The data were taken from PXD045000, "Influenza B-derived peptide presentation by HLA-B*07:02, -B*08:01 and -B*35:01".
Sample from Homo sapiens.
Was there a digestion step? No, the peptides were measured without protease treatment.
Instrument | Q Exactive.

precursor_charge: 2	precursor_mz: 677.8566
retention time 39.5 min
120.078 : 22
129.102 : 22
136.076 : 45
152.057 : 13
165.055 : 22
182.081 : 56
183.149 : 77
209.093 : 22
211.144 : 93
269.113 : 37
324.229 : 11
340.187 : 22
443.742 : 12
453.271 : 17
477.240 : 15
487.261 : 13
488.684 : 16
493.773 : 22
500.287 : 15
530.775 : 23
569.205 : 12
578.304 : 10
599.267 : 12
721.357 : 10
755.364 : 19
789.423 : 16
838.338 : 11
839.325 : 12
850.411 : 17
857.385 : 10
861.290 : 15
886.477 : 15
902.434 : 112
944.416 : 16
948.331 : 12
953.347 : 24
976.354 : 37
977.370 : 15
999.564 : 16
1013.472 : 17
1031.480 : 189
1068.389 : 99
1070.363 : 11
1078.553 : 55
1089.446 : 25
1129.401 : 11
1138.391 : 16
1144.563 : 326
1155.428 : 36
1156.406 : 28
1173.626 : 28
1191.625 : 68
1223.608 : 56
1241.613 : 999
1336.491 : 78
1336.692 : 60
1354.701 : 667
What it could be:
* LPLEFRKDSSY 99%
Molecular formula: C62H95N15O19
Intensity explained: 77%
Cleavages seen: 9 of 10
Observed mass: 1353.699 Da
Ion assignments: 182.081 is y1 | 269.113 is y2 | 599.267 is y5 | 755.364 is y6 | 902.434 is y7 | 1031.480 is y8 | 1144.563 is y9 | 1241.613 is y10 | 211.144 is b2 | 324.229 is b3 | 453.271 is b4 | 999.564 is b8 | 500.287 is b8²⁺ | 1173.626 is b10 | 1013.472 is y8-H2O | 1223.608 is y10-H2O | 578.304 is b10-H2O²⁺ | 183.149 is a2 | 1354.701 is parent | 340.187 is int PLE | 487.261 is int RKDS | 120.078 is imm. F | 136.076 is imm. Y